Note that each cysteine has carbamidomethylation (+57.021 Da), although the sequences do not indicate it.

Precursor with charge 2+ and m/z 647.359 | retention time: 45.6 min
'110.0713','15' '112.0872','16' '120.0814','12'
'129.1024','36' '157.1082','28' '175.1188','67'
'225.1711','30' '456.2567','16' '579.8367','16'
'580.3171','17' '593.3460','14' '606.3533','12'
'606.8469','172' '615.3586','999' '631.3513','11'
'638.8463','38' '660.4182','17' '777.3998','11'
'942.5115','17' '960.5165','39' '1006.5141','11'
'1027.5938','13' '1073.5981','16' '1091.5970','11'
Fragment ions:
mz,ion
112.0872,R-NH3 immonium
120.0814,F immonium
157.1082,y1-H2O
175.1188,y1
615.3586,precursor-CH4SO²⁺
631.3513,b5
638.8463,precursor-NH3²⁺
942.5115,b8-CH4SO
1006.5141,b8
Rank 1: RITLM(+15.99)FNNLR
Confidence in the match: 0.90
Modifications: oxidation on M5 | Chemical formula: C56H96N18O15S | Share of listed intensity explained: 73% | Bond coverage: 3 of 9 | Protein's organism: Homo sapiens

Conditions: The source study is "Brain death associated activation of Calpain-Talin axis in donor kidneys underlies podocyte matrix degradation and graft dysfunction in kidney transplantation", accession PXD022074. Sample species: Homo sapiens. Sample details: run type: fraction series; material: kidney cortex biopsy, pooled; fraction: gel slice 03. Protein cleavage by trypsin. Run on Q Exactive HF.